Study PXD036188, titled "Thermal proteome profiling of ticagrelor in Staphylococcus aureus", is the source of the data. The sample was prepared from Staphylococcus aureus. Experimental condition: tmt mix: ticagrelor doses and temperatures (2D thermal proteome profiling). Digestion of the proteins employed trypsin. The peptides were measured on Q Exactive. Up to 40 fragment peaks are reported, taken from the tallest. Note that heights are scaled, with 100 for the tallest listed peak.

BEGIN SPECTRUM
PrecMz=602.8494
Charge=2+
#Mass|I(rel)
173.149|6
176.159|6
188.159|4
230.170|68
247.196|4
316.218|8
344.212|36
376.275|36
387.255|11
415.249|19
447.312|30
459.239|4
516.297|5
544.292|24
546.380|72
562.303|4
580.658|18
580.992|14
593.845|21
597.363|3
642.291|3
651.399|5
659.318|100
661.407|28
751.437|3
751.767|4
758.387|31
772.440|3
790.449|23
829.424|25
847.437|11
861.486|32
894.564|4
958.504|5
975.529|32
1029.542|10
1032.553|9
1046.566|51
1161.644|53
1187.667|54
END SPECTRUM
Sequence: (tmt)-NAEDVAK(tmt)
Confidence: firm
Modified residues: a TMT 6/10/11-plex tag on the N-terminus and a TMT 6/10/11-plex tag on K7 | Theoretical neutral mass: 1203.6865 Da | Precursor error: -1.9 ppm | Intensity explained: 65% | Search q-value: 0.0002 | Protein: Small ribosomal subunit protein uS5 (rpsE, P66578) | Taxon: Staphylococcus aureus | Neutral mass: 1203.684 Da
Annotation: 376.28 = y1, 447.31 = y2, 546.38 = y3, 661.41 = y4, 790.45 = y5, 861.49 = y6, 344.21 = b1, 415.25 = b2, 544.29 = b3, 659.32 = b4, 758.39 = b5, 829.42 = b6, 772.44 = y5-H2O, 642.29 = b4-NH3, 316.22 = a1, 387.26 = a2, 516.30 = a3, 593.85 = prec-H2O 2+, 230.17 = cleaved tag